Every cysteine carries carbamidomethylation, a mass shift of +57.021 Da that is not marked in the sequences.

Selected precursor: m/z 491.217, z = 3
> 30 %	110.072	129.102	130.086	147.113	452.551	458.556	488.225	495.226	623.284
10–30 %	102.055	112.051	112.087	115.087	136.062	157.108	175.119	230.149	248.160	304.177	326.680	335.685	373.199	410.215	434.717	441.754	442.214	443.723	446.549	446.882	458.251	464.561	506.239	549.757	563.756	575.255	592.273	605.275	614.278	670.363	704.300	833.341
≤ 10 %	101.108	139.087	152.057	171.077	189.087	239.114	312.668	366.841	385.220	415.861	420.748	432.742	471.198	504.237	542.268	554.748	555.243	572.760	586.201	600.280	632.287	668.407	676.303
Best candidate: RFS[Phospho]DSEERHTK
Probability: 95%
PTMs: phosphorylation on S3
Molecular formula: C57H91N20O24P
Calculated mass: 1470.6253 Da
Backbone bonds with an ion: 6 of 10
Protein: NEDD4-binding protein 1 (N4BP1, O75113)
Protein's organism: Homo sapiens
Measured neutral mass: 1470.629 Da
Residues whose order the peaks leave open: R1-F2, S3-D4, S5-E6, E7-R8
Ion assignments:
* 101.108 = imm. K
* 102.055 = imm. E
* 110.072 = imm. H
* 112.087 = imm. R-17
* 129.102 = y1-18
* 130.086 = y1-17
* 147.113 = y1
* 230.149 = y2-18
* 239.114 = internal-HT
* 248.160 = y2
* 304.177 = b2
* 326.680 = y5-18^2+
* 335.685 = y5^2+
* 373.199 = b3-98
* 385.220 = y3
* 434.717 = y7-18^2+
* 443.723 = y7^2+
* 458.556 = precursor-98^3+
* 488.225 = b4-98
* 495.226 = b8-98^2+
* 563.756 = b9-98^2+
* 575.255 = b5-98
* 586.201 = b4
* 614.278 = b10-98^2+
* 670.363 = y5
* 704.300 = b6-98
* 833.341 = b7-98

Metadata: Species sampled: Homo sapiens. Urea lysis, reduction and alkylation, Lys-C/trypsin digestion, C18 desalting, TMT 6-plex labelling, IMAC phosphopeptide enrichment; nano-LC C18 90 min gradient, Q Exactive HF, top-10 data-dependent acquisition. Sample details: material: cultured cells (cell line). Mass spectrometer used: Q Exactive HF.